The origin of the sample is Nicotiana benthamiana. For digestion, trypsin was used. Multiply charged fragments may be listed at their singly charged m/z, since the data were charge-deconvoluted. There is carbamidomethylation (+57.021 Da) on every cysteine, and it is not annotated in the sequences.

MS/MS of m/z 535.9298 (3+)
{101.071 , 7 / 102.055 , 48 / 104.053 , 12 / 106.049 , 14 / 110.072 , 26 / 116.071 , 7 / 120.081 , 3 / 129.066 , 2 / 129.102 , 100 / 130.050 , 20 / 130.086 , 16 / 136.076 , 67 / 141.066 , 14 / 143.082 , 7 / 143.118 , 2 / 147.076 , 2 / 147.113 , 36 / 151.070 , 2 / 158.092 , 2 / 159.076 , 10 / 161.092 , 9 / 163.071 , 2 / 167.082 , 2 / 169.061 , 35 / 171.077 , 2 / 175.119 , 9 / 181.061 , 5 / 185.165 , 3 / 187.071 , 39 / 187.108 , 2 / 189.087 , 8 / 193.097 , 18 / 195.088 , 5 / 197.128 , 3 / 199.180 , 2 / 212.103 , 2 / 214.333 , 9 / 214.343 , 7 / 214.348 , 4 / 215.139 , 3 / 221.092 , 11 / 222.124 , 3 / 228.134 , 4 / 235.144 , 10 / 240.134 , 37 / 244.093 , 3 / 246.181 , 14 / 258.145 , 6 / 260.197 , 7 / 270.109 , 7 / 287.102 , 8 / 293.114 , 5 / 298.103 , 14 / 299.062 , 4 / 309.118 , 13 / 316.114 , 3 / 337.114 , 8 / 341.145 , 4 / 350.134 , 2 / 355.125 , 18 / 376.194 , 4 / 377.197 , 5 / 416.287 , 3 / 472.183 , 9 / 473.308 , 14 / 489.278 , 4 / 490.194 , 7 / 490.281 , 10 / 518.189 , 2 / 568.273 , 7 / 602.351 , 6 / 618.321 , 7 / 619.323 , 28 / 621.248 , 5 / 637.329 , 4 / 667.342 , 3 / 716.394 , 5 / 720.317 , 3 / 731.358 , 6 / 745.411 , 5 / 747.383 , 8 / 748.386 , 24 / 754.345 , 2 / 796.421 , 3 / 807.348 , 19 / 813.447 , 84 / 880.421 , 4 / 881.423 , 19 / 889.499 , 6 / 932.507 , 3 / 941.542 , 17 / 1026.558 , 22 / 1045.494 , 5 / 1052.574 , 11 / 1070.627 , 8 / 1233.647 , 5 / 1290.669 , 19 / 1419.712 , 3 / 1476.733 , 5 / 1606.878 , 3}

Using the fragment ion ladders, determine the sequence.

Precursor neutral mass is 1604.768 Da (m/z 535.9298, charge state 3+).

In the y series, reading runs from the C-terminus and begins at water plus a proton (19.018):
y1 147.113: +128.095 = K
y2 246.181: +99.068 = V
y4 416.287: +170.106 = a gap that fits A + V, or G + L/I (order open)
y5 473.308: +57.021 = G
y6 602.351: +129.043 = E
y7 716.394: +114.043 = N
y8 813.447: +97.053 = P
y9 941.542: +128.095 = K
y11 1233.647: +292.105 = a gap that fits E + Y (order open)
y12 1290.669: +57.022 = G
y13 1419.712: +129.043 = E
y14 1476.733: +57.021 = G
MH+ minus the last y ion: 129.04 = E

Reading from the N-terminal end, the b series starts at a proton (1.007):
b? 187.071: +186.064 = a gap that fits W, or A + D, or E + G (order open)
b? 316.114: +129.043 = E

From these steps alone: EGEG<292.105>KPNEG<170.106>VK.

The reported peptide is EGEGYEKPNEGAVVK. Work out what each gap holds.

292.105 Da is YE, whose residues add up to 292.106.
170.106 Da is AV, whose residues add up to 170.106.
Whole peptide: calculated 1604.768 Da, measured 1604.768.

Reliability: 99%
What each peak is: 129.10 -> y1-H2O, 813.45 -> y8, 136.08 -> immonium Y, 102.06 -> a1, 187.07 -> b2, 240.13 -> int EK-H2O, 147.11 -> y1, 169.06 -> b2-H2O, 1290.67 -> y12, 193.10 -> int GY-CO, 355.13 -> b4-H2O, 941.54 -> y9, 130.09 -> y1-NH3, 246.18 -> y2, 473.31 -> y5, 298.10 -> b3-H2O, 221.09 -> int GY, 1052.57 -> y10-H2O, 159.08 -> a2, 568.27 -> int PNEGAV, 101.07 -> int GA-CO, 602.35 -> y6, 258.15 -> int EK, 716.39 -> y7, 1233.65 -> y11, 1476.73 -> y14, 293.11 -> int YE, 228.13 -> int GAV, 341.15 -> int PNE, 637.33 -> y12-NH3++, 796.42 -> y8-NH3, 416.29 -> y4, 244.09 -> int NE, 316.11 -> b3, 1419.71 -> y13, 129.07 -> int GA, 350.13 -> int EGY, 212.10 -> int PN, 518.19 -> b5-H2O